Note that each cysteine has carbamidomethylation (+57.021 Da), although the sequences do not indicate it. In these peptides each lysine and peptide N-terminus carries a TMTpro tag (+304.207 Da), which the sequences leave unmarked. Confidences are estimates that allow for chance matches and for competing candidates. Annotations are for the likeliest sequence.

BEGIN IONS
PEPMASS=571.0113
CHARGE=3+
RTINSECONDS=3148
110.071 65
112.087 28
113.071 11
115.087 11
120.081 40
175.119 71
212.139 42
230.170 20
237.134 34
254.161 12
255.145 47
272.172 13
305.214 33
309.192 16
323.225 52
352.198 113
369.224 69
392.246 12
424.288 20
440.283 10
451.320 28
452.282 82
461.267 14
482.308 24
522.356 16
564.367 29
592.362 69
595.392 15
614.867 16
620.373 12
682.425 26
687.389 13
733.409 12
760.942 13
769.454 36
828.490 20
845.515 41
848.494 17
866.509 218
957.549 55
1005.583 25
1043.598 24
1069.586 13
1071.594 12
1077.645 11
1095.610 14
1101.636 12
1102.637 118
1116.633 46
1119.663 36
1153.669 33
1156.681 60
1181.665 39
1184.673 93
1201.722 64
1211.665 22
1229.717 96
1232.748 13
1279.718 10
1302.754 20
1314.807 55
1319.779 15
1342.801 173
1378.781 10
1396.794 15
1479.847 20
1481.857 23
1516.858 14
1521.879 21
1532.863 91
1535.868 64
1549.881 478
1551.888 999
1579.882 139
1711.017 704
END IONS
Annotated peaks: {"112.087": "imm. R-NH3", "175.119": "y1", "254.161": "y2-H2O", "255.145": "y2-NH3", "272.172": "y2", "305.214": "intact tag", "352.198": "y3-NH3", "369.224": "y3", "392.246": "b1", "461.267": "b2-H2O", "482.308": "y4", "564.367": "a3", "592.362": "b3", "595.392": "y5", "682.425": "y6", "769.454": "y7", "828.490": "b5-NH3", "845.515": "b5", "848.494": "y8-H2O", "866.509": "y8", "1005.583": "y9-NH3", "1102.637": "y10-NH3", "1116.633": "b8", "1119.663": "y10", "1201.722": "a9", "1229.717": "b9", "1232.748": "y11", "1302.754": "y12-NH3", "1314.807": "a10", "1319.779": "y12", "1342.801": "b10", "1711.017": "precursor"}
First choice: SSLPRPSSILPPR [firm]
Calculated monoisotopic mass: 1710.0113 Da
Mass error: +0.5 ppm
Backbone bonds with an ion: 11 of 12
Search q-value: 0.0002
Neutral mass: 1710.012 Da
Residues whose order the peaks leave open: P4-R5

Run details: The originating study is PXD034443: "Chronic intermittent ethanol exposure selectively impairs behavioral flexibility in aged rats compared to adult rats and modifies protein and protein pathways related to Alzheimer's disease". Organism: Rattus norvegicus. Conditions of this sample: material: hippocampus; time: aged (70 weeks old at start); tmt mix: ethanol gavage and water gavage rats; fraction: 11. Protein digestion was performed with trypsin. Run on Q Exactive HF.